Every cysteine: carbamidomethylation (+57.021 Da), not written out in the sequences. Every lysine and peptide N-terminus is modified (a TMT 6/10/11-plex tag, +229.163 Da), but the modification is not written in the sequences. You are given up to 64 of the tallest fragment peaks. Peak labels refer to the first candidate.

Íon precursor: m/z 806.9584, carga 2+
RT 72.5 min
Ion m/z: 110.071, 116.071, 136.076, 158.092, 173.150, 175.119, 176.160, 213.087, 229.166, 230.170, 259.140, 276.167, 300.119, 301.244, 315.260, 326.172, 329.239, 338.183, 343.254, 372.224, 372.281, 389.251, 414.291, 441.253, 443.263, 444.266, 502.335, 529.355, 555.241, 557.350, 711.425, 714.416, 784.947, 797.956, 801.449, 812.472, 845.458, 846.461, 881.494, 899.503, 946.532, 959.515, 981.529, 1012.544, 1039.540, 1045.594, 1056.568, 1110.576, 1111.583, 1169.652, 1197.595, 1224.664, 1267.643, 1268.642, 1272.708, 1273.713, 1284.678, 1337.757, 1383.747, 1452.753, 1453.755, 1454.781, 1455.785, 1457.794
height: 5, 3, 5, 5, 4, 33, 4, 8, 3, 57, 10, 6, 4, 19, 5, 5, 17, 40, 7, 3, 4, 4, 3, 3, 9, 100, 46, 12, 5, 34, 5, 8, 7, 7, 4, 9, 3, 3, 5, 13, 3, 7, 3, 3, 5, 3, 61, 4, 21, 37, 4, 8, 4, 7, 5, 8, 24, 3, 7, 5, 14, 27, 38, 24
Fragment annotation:
158.092 → y1-NH3
175.119 → y1
213.087 → PD internal
230.170 → cleaved tag
259.140 → y2-NH3
276.167 → y2
300.119 → SPD internal
301.244 → a1
326.172 → DLP internal
329.239 → b1
372.224 → y3-NH3
389.251 → y3
444.266 → b2
502.335 → y4
529.355 → a3
555.241 → PGTSPD internal
557.350 → b3
711.425 → b5
714.416 → y6
797.956 → prec-H2O++
801.449 → y7
812.472 → b6
881.494 → b7-H2O
899.503 → b7
959.515 → y9
1039.540 → y10-NH3
1056.568 → y10
1111.583 → b9
1169.652 → y11
1224.664 → b10
1267.643 → y12-NH3
1284.678 → y12
1337.757 → b11
Ranking:
  VDLPGTSPDLITR (99%)
Mods: only the fixed ones; Chemical formula: C68[13C]4H122N17[15N]O23; Monoisotopic mass: 1611.9035 Da; Explained intensity: 69%; Measured neutral mass: 1611.902 Da; Order not fixed by the main ion series: P8-D9

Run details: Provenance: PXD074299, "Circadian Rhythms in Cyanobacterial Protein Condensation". The sample analysed here came from Synechococcus elongatus PCC 7942 = FACHB-805. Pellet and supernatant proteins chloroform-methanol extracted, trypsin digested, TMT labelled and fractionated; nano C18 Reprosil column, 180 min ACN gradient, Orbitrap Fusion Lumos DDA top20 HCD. Experimental condition: strain: PCC 7942; time: dawn; extract: insoluble pellet fraction. Protease used: trypsin. Recorded with HCD fragmentation (instrument: Orbitrap Fusion Lumos).